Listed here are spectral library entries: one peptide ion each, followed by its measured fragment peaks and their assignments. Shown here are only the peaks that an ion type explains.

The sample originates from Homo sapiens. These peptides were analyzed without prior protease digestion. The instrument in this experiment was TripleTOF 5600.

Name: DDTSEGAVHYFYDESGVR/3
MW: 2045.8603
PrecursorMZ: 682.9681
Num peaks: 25
110.072 44 H immonium
136.074 31 Y immonium
203.064 33 a2
231.060 43 b2
273.137 11 internal-HY-CO
301.126 11 internal-HY
314.097 20 b3-H2O
332.113 12 b3
418.243 26 y4
529.279 11 y5-H2O
530.176 10 b5-H2O
547.271 13 internal-VHYF
547.283 32 y5
662.303 15 y6
825.370 44 y7
894.374 10 b9-H2O
908.917 24 y16++
972.449 69 y8
1135.514 57 y9
1272.565 73 y10
1499.692 100 y13
1610.713 17 y14-H2O
1628.739 51 y14
1715.755 49 y15
1816.802 77 y16
Match probability: 99%

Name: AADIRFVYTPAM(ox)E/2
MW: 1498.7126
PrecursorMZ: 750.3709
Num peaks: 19
120.078 51 F immonium
136.073 100 Y immonium
231.093 17 y2-CH4SO
258.104 16 b3
295.101 18 y2
316.132 17 internal-PAM(ox)
366.128 11 y3
463.186 49 y4
527.296 14 b5
564.243 13 y5
674.366 12 b6
741.368 11 precursor-H2O++
773.421 10 b7
908.490 14 a8
936.492 12 b8
1019.528 13 b9-H2O
1037.542 62 b9
1177.634 14 a11
1205.643 15 b11
Match probability: 99%

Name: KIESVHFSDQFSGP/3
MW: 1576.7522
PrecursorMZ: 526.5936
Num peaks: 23
110.071 18 H immonium
116.070 94 y1
120.080 24 F immonium
173.091 71 y2
285.133 9 internal-HF
520.917 14 precursor-NH3+++
557.320 11 b5
694.341 9 b12-H2O++
694.389 19 b6
694.838 23 b12-NH3++
703.321 15 b12++
723.343 25 b13-NH3++
731.866 13 b13++
841.470 12 b7
1043.523 15 b9
1154.536 16 b10-NH3
1171.580 52 b10
1318.619 19 y12-H2O
1318.659 39 b11
1387.658 39 b12-H2O
1405.667 76 b12
1444.667 21 b13-H2O
1462.703 100 b13
Match probability: 99%

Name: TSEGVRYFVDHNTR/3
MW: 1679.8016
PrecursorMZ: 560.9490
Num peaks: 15
373.179 1 y3-NH3
390.215 3 y3
527.261 11 y13+++
527.273 11 y4
642.301 4 y5
741.369 2 y6
793.395 1 b7
912.470 2 a8
940.464 1 b8
1051.528 1 y8
1474.734 3 y12-H2O
1492.747 13 y12
1561.757 2 y13-H2O
1579.780 14 y13
1680.828 100 precursor
Match probability: 98%